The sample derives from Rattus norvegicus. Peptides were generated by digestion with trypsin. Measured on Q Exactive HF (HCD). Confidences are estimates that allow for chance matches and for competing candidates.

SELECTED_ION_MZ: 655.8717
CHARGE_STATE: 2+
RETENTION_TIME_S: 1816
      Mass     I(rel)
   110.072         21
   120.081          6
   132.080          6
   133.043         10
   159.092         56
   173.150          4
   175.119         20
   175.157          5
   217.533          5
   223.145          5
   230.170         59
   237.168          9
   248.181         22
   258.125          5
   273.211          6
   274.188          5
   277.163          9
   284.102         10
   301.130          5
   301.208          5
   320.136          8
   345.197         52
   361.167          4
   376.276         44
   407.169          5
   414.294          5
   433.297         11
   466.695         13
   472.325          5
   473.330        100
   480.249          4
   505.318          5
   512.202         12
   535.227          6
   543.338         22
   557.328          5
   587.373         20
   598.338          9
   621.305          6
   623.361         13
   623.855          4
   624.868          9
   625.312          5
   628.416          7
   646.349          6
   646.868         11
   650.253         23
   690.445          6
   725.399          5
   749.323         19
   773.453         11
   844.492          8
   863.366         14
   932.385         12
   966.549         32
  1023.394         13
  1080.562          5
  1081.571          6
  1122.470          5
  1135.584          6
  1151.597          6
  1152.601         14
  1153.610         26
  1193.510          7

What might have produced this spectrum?
[TMT6plex]-N[Deamidated]FETGVGK[TMT6plex]
Certainty: 0.98

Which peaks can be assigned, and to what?
120.081 imm. F, 230.170 tag ion, 345.197 b1, 376.276 y1, 433.297 y2, 621.305 b3, 646.868 parent-H2O^2, 966.549 y7

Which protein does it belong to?
Carnitine O-palmitoyltransferase 2, mitochondrial (Cpt2, P18886), residues 86 to 93.

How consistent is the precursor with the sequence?
The error is +0.4 ppm relative to the theoretical m/z of 655.8715.